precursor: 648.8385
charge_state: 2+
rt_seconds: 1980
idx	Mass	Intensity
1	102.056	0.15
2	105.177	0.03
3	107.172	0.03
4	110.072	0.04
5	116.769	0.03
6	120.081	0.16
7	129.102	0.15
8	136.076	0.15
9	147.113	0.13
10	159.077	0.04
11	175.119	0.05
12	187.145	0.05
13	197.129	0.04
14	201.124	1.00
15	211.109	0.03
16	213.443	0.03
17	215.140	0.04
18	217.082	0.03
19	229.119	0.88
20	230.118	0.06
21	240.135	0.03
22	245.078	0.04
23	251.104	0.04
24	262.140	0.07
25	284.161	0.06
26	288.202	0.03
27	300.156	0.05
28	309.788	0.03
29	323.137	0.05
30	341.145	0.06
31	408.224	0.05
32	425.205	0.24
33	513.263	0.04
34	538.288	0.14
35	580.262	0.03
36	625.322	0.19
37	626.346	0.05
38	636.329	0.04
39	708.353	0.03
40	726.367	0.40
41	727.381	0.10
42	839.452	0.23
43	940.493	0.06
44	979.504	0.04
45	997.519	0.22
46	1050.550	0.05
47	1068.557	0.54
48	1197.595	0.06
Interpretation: VEAGTITSLYDK
ID confidence: very high, 99%
Alternative assignments: none
Elemental formula: C57H93N13O21
Calculated mass: 1295.6609 Da
Precursor mass error: +1.2 ppm
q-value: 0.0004
Protein match: Alpha-mannosidase (SMACR_00353, A0A8S8ZHH8)
Organism: Sordaria macrospora
Order not shown by the fragments: none
Ions assigned:
- 102.056: Imm-E
- 129.102: y1-H2O
- 136.076: Imm-Y
- 147.113: y1
- 159.077: int(GT)
- 187.145: int(TI-CO)
- 197.129: int(TI-H2O)
- 201.124: a2
- 211.109: b2-H2O
- 215.140: int(TI)
- 229.119: b2
- 262.140: y2
- 300.156: b3
- 425.205: y3
- 538.288: y4
- 625.322: y5
- 708.353: y6-H2O
- 726.367: y6
- 839.452: y7
- 940.493: y8
- 979.504: y9-H2O
- 997.519: y9
- 1050.550: y10-H2O
- 1068.557: y10
- 1197.595: y11

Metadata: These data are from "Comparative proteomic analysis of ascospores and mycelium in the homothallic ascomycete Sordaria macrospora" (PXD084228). The biological source of the sample is Sordaria macrospora. Recorded for this sample: genotype: wild type; medium: SWG medium. Proteolytic enzyme: trypsin. The mass spectrometer used was Q Exactive HF, with HCD as the fragmentation method.